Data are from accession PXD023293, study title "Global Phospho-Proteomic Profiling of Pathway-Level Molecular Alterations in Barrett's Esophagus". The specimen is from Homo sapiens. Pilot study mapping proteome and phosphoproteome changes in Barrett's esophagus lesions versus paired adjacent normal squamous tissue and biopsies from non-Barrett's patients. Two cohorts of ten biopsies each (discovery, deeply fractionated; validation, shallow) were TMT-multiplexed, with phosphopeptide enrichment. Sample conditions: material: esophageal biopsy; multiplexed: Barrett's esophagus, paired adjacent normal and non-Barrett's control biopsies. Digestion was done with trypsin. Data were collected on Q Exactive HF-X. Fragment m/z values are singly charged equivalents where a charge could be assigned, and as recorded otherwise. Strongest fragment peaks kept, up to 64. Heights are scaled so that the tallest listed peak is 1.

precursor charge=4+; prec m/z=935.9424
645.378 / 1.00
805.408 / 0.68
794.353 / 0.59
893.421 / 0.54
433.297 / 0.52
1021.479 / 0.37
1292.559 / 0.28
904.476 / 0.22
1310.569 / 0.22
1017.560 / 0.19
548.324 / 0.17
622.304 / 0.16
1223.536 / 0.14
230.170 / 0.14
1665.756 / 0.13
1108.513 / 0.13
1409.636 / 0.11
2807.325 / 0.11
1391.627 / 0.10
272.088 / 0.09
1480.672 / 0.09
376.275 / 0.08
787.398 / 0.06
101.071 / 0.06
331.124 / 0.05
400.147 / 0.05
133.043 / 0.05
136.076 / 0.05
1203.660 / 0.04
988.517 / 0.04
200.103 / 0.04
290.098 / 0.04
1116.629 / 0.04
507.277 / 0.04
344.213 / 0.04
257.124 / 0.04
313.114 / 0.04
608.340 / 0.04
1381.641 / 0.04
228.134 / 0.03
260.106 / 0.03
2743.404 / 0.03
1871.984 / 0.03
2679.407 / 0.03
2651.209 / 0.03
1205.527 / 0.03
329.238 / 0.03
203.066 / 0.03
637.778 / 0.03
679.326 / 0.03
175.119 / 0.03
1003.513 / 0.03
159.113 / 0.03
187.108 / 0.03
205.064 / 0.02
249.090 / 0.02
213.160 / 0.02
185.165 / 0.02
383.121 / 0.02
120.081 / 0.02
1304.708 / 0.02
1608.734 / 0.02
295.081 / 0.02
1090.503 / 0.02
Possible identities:
* (+229.16)-NYDGDVQSDSVAQGYGSLGM(+15.99)M(+15.99)TSVLVC(+57.02)PDGK(+229.16)	99%
Modified residues: a TMT 6/10/11-plex tag on the N-terminus, oxidation on M20, oxidation on M21, carbamidomethylation on C27 and a TMT 6/10/11-plex tag on K31
Molecular formula: C151[13C]8H252N38[15N]2O57S3
Calculated monoisotopic mass: 3739.7421 Da
Error: -0.4 ppm
Explained intensity: 93%
Cleavages seen: 24 of 30
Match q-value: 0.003
Source protein: Isocitrate dehydrogenase [NADP] cytoplasmic (IDH1, O75874)
Location: 271-301
Neutral mass: 3739.740 Da
Order not shown by the fragments: Y15-M21
Peaks accounted for: 101.071 (immonium Q), 133.043 (immonium C(cam)), 136.076 (immonium Y), 159.113 (SV-CO internal), 185.165 (VL-CO internal), 187.108 (SV internal), 200.103 (AQ internal), 203.066 (SD internal), 205.064 (GM(+15.99) internal), 213.160 (VL internal), 228.134 (VQ internal), 230.170 (whole tag), 249.090 (M(+15.99)T internal), 257.124 (AQG internal), 260.106 (VC(+57.02) internal), 272.088 (SDS-H2O internal), 290.098 (SDS internal), 295.081 (M(+15.99)M(+15.99) internal), 313.114 (QSD-H2O internal), 331.124 (QSD internal), 344.213 (b1), 376.275 (y1), 433.297 (y2), 507.277 (b2), 548.324 (y3), 622.304 (b3), 645.378 (y4), 679.326 (b4), 787.398 (y5-H2O), 794.353 (b5), 805.408 (y5), 893.421 (b6), 904.476 (y6), 1017.560 (y7), 1021.479 (b7), 1090.503 (b8-H2O), 1108.513 (b8), 1116.629 (y8), 1203.660 (y9), 1205.527 (b9-H2O), 1223.536 (b9), 1292.559 (b10-H2O), 1304.708 (y10), 1310.569 (b10), 1381.641 (a11), 1391.627 (b11-H2O), 1409.636 (b11), 1480.672 (b12), 1608.734 (b13), 1665.756 (b14)